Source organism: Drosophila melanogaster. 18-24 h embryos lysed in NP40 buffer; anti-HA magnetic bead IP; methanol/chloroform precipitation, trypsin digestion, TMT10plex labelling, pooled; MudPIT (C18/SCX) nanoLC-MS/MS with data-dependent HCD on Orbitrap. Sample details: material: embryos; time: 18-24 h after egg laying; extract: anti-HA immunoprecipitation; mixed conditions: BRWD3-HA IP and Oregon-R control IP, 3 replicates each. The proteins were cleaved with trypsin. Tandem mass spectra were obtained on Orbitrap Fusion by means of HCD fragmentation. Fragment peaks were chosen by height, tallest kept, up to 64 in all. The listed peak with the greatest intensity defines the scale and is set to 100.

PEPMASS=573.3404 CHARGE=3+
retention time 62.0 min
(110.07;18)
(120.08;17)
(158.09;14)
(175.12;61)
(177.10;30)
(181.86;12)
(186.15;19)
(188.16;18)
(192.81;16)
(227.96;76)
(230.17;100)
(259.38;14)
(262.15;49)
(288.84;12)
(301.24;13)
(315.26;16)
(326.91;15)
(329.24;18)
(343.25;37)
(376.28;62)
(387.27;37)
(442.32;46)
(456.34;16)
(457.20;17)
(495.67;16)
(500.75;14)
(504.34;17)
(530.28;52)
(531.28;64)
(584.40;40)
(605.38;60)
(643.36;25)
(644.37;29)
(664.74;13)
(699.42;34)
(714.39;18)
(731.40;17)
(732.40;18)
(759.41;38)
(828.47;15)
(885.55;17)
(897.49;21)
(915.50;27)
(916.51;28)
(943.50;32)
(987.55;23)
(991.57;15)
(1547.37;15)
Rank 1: [+229.1629]-ILQDESVVTQK[+229.1629] (secure, 99%)
PTMs: a TMT 6/10/11-plex tag on the N-terminus and a TMT 6/10/11-plex tag on K11 | Formula: C70[13C]8H134N16[15N]2O24 | Precursor error: -2.0 ppm | Backbone bonds with an ion: 9 of 10 | Source protein: RE33833p (RpL7-like, Q8SYU2) | Position in protein: 26-36 | Taxon: Drosophila melanogaster | Observed mass: 1716.999 Da | Order not shown by the fragments: none
Assigned peaks:
(110.07;18) "unassigned"
(120.08;17) "unassigned"
(158.09;14) "unassigned"
(175.12;61) "unassigned"
(177.10;30) "unassigned"
(181.86;12) "unassigned"
(186.15;19) "unassigned"
(188.16;18) "unassigned"
(192.81;16) "unassigned"
(227.96;76) "unassigned"
(230.17;100) "intact tag"
(259.38;14) "unassigned"
(262.15;49) "unassigned"
(288.84;12) "unassigned"
(301.24;13) "unassigned"
(315.26;16) "a1+"
(326.91;15) "unassigned"
(329.24;18) "unassigned"
(343.25;37) "b1+"
(376.28;62) "y1+"
(387.27;37) "unassigned"
(442.32;46) "unassigned"
(456.34;16) "b2+"
(457.20;17) "unassigned"
(495.67;16) "unassigned"
(500.75;14) "unassigned"
(504.34;17) "y2+"
(530.28;52) "unassigned"
(531.28;64) "unassigned"
(584.40;40) "b3+"
(605.38;60) "y3+"
(643.36;25) "unassigned"
(644.37;29) "unassigned"
(664.74;13) "unassigned"
(699.42;34) "b4+"
(714.39;18) "unassigned"
(731.40;17) "unassigned"
(732.40;18) "unassigned"
(759.41;38) "unassigned"
(828.47;15) "b5+"
(885.55;17) "unassigned"
(897.49;21) "b6-H2O+"
(915.50;27) "b6+"
(916.51;28) "b6+ 13C"
(943.50;32) "unassigned"
(987.55;23) "unassigned"
(991.57;15) "unassigned"
(1547.37;15) "unassigned"